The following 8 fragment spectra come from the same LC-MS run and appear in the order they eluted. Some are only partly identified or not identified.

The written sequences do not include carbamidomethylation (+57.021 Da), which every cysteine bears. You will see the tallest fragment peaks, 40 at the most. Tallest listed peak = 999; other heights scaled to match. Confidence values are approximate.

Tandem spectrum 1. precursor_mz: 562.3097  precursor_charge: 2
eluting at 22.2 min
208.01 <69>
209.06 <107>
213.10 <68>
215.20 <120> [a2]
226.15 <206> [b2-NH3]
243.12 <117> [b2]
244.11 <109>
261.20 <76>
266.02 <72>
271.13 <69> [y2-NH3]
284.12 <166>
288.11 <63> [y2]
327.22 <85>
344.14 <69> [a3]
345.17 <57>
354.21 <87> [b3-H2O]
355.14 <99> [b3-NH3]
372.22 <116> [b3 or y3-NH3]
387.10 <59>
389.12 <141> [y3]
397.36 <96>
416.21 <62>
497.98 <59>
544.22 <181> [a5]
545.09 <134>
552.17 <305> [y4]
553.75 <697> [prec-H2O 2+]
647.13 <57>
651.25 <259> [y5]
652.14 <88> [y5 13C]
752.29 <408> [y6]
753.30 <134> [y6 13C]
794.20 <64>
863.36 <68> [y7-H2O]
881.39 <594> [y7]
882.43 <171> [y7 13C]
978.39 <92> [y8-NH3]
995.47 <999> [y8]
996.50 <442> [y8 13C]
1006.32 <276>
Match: KNETVYTIR, probability 0.99
Monoisotopic mass: 1122.6033 Da | Organism: Bacillus subtilis

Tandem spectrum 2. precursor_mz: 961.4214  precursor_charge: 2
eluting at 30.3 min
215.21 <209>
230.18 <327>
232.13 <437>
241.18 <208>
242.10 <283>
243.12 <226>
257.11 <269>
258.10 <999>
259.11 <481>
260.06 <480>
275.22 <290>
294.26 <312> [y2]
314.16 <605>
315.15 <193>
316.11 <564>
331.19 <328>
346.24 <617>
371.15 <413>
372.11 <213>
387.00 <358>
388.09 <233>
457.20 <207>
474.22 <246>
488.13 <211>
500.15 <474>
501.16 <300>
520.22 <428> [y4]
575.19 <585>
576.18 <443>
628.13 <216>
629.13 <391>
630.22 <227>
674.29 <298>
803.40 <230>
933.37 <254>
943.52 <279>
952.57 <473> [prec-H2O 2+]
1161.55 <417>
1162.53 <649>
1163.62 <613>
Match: DKNGGNNDTGWENPEFK, probability 0.60

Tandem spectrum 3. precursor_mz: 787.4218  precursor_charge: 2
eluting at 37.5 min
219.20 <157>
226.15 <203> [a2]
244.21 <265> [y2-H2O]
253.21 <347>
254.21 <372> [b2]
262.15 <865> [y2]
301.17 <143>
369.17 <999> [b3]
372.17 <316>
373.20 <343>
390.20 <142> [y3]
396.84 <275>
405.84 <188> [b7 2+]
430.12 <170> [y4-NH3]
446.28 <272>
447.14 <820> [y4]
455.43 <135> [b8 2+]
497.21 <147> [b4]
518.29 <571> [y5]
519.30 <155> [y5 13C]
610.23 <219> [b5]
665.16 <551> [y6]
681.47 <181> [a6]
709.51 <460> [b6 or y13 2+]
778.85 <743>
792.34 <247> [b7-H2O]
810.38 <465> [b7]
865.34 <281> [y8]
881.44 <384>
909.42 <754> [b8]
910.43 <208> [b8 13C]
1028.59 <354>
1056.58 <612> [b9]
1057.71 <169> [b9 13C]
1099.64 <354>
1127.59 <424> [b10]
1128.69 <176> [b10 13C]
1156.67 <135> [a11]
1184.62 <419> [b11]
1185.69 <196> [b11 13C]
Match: RPDQLVTVFAGQDK, probability 0.99
Monoisotopic mass: 1572.8260 Da | Organism: Bacillus subtilis

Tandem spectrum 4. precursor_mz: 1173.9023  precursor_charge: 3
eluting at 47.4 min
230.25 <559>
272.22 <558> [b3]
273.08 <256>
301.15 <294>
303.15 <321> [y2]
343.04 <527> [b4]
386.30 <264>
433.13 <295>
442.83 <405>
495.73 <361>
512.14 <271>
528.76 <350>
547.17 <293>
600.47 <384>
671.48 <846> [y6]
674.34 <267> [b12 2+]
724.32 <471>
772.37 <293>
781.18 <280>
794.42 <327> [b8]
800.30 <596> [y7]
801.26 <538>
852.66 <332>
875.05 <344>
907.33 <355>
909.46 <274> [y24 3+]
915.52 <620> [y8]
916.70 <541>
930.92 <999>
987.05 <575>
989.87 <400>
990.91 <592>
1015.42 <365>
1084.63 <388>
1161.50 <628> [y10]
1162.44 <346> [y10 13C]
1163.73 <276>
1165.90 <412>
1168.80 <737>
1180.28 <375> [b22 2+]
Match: SAIANAEHNYEM[Oxidation]DANNLVVSQAFVDEGPTLKR, probability 0.90
Monoisotopic mass: 3518.6736 Da | Organism: Bacillus subtilis

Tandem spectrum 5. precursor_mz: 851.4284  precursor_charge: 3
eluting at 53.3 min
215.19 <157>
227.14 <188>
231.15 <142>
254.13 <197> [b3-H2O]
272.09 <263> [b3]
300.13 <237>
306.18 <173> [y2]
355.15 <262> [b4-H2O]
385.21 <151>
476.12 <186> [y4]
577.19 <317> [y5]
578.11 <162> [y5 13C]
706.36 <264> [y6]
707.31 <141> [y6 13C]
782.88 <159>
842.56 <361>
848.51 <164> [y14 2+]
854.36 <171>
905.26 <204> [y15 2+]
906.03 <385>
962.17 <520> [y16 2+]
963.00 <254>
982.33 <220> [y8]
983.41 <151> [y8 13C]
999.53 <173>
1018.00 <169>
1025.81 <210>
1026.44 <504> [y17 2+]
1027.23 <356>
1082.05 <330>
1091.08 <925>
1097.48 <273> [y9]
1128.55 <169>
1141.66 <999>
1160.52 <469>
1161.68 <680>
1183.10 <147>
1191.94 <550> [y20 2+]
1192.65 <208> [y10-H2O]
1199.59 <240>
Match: GLTTEQLNTRLDIDEFETGLMR, probability 0.99
Monoisotopic mass: 2551.2588 Da | Organism: Bacillus subtilis

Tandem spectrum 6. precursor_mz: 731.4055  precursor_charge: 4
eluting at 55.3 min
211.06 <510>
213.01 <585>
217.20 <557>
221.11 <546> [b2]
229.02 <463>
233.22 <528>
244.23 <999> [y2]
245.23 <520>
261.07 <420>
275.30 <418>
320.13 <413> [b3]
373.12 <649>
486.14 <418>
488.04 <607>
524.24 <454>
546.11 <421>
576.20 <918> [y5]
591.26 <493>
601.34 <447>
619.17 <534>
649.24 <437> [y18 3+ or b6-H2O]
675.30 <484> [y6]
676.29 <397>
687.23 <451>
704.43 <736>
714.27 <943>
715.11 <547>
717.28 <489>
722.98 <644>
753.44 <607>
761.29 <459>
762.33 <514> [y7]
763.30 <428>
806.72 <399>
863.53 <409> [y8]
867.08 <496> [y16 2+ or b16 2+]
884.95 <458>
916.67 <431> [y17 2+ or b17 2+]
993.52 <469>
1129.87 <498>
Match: YGVM[Oxidation]SIPTLLVLKDGEVVETSVGFKPK, probability 0.90
Monoisotopic mass: 2921.5824 Da | Organism: Bacillus subtilis

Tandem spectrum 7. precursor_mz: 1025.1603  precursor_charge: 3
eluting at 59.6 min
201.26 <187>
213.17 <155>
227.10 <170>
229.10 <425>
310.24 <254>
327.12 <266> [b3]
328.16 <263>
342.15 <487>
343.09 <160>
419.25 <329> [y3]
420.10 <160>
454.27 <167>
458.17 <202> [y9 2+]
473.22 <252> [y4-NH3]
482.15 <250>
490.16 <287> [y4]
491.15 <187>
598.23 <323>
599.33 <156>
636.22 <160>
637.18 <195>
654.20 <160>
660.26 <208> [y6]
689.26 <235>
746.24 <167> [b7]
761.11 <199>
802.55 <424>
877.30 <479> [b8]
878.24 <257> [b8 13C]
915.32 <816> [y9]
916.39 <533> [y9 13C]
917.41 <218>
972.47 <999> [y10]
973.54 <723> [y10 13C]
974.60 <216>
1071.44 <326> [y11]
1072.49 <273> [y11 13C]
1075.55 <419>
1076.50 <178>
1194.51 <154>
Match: TPQSGFQMPNDPETPMIMVGPGTGIAPFR, probability 0.90
Monoisotopic mass: 3072.4507 Da | Organism: Bacillus subtilis

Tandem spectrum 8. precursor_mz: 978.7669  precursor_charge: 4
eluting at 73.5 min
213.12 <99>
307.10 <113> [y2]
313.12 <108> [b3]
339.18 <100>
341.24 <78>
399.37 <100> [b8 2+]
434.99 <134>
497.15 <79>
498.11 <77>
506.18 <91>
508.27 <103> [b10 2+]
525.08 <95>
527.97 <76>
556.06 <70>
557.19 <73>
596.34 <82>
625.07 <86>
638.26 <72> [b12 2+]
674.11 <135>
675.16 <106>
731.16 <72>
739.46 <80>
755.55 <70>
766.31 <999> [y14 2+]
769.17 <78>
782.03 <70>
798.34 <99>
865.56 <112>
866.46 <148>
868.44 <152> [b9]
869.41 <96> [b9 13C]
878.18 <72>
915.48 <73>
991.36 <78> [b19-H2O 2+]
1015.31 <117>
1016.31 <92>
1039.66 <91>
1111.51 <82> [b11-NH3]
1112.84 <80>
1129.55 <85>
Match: QAITPNTAAFLFEPIQGEAGIVIPPEGFLQEAAAICK, probability 0.60

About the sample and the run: Sample: Bacillus subtilis subsp. subtilis NCIB 3610 = ATCC 6051 = DSM 10. The sample: strain: NCIB 3610; material: pellicle biofilm cells; time: 32 h. Proteins were subjected to digestion with trypsin. The fragments were produced by HCD. Low-resolution MS/MS; allow 0.5 m/z on fragment masses.